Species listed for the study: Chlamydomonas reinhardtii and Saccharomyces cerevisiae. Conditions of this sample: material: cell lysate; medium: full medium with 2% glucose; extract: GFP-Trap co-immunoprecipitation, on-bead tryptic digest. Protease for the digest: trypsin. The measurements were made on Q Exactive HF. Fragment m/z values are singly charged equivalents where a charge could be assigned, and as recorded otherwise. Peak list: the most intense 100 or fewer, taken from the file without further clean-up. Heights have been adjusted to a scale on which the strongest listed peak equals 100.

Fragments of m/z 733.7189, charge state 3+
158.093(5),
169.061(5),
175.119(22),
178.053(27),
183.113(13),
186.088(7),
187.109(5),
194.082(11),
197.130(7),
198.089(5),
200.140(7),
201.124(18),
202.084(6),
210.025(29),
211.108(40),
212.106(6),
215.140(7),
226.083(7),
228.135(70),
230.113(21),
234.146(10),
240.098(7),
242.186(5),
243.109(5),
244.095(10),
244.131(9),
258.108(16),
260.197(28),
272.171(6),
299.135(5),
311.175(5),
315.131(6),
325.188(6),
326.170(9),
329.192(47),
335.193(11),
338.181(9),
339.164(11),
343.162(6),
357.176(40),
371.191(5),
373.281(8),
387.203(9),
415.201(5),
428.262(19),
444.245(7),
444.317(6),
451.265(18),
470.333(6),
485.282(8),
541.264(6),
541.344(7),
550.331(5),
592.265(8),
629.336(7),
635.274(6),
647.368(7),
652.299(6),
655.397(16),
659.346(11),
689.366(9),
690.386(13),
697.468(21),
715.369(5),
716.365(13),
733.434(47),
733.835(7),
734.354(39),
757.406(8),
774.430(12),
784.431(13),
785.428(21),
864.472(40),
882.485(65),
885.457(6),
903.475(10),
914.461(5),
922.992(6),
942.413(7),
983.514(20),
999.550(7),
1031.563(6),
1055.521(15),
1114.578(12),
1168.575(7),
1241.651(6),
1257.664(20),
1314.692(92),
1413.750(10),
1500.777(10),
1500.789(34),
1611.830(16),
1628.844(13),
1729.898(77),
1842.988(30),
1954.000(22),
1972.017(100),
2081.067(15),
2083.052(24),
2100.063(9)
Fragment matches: y2 +LK 260.197 | y3 +L 373.281 | y4 +A 444.317 | y7 +SNE 774.430 | y8 +E 903.475 | y9 +K 1031.563 | y11 +PE 1257.664 | y11^2 629.336 | y12 +G 1314.692 | y13 +V 1413.750 | y14 +S 1500.789 | y15 +Q 1628.844 | y16 +T 1729.898 | y17 +I 1842.988 | y18 +E 1972.017 | y19 +Q 2100.063 | b2 +VQ 228.135 | b3 +E 357.176 | b8 885.457 | b11 +GPE 1168.575 | y2-H2O 242.186 | y6-H2O^2 335.193 | y7-NH3 757.406 | y15-NH3 1611.830 | y18-H2O 1954.000 | y19-NH3 2083.052 | b2-NH3 211.108 | b3-H2O 339.164 | a2 200.140 | internal IT-H2O 197.130 | internal SN 202.084 | internal IT 215.140 | internal TQ 230.113 | internal QE-H2O 240.098 | internal SVG 244.131 | internal QE 258.108 | internal NEA 315.131 | internal QEI 371.191
ID: VQEITQSVGPEKESNEALLK [very strong]
Modified residues: none; Elemental formula: C94H159N25O35; Precursor error: -3.7 ppm; Bond coverage: 15 of 19; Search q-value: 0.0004; Taxon: Saccharomyces cerevisiae; Order taken from the database: P10-E11, S14-E16, L19-K20